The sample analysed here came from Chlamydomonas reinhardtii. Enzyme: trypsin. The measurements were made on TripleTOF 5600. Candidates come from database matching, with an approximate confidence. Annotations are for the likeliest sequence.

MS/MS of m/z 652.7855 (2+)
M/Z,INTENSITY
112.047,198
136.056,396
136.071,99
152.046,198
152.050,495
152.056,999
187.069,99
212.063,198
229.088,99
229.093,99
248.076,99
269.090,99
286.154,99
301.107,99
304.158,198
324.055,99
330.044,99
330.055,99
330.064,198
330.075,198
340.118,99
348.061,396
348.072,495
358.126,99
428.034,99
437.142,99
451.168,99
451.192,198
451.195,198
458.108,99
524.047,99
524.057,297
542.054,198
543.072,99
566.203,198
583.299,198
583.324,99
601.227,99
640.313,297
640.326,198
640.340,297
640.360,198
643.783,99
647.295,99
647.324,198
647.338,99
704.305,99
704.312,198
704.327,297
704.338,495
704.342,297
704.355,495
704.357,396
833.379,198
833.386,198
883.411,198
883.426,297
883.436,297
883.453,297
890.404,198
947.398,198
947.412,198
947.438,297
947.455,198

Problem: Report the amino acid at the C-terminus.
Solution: Arginine [R].

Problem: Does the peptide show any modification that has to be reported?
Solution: Yes; oxidation on M11.

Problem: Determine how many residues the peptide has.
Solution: 13 residues.

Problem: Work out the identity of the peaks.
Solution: y2 +ER = 304.158; y3 +M[Oxidation] = 451.195; y5 +PV = 647.324; y6 +G = 704.338; y7 +E = 833.379; y8 +G = 890.404; y9 +G = 947.438; b3 +NGG = 229.093; b7 = 601.227; y2-18 = 286.154; y5-64 = 583.324; y6-64 = 640.340; y9-64 = 883.426; b3-17 = 212.063; b4-18 = 340.118; precursor-18^2+ = 643.783

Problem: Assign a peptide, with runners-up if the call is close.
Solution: NGGEGGEGPVM[Oxidation]ER (prob. 0.99)

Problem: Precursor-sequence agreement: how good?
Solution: Calculated m/z: 652.7804; error: +7.8 ppm.

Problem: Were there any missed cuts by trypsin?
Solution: None were missed.